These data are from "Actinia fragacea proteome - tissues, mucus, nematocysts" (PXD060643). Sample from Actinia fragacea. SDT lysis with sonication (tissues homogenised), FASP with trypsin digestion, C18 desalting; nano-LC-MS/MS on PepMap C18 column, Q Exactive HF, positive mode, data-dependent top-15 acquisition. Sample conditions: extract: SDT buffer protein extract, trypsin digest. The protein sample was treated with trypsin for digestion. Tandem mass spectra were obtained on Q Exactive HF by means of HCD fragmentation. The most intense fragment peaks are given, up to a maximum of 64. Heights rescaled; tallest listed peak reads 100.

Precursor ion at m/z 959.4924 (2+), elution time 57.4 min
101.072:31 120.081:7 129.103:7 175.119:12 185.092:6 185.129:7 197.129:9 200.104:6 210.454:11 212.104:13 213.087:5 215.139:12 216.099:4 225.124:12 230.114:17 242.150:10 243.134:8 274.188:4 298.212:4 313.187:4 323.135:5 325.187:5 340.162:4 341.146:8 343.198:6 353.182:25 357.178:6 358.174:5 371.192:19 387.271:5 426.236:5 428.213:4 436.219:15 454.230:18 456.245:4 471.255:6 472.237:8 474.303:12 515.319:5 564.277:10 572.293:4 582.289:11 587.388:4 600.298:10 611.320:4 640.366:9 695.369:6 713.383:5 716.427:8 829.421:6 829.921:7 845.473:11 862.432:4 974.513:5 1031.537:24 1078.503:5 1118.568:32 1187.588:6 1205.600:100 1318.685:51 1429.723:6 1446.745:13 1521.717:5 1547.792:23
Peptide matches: no confident match
Measured neutral mass: 1916.970 Da